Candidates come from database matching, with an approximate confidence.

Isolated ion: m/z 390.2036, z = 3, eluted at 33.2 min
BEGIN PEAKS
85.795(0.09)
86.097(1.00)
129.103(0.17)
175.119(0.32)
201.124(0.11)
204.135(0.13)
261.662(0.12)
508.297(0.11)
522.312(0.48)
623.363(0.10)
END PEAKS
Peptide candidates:
1) EDLSTTPHLR [45%]
2) EDLSTTPHIR [45%]
These differ only by I and L, which have the same mass.
Neutral mass: 1167.589 Da
Identified fragments (top candidate):
86.097	imm. L/I
175.119	y1
201.124	int LS
261.662	y4++
522.312	y4
623.363	y5

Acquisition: The sample was prepared from Microbacterium sp. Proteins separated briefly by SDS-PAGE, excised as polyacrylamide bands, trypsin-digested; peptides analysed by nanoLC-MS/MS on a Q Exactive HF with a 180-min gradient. Recorded for this sample: strain: Viu2A. The peptides come from proteins digested with trypsin. What were the spectra measured on? Q Exactive HF.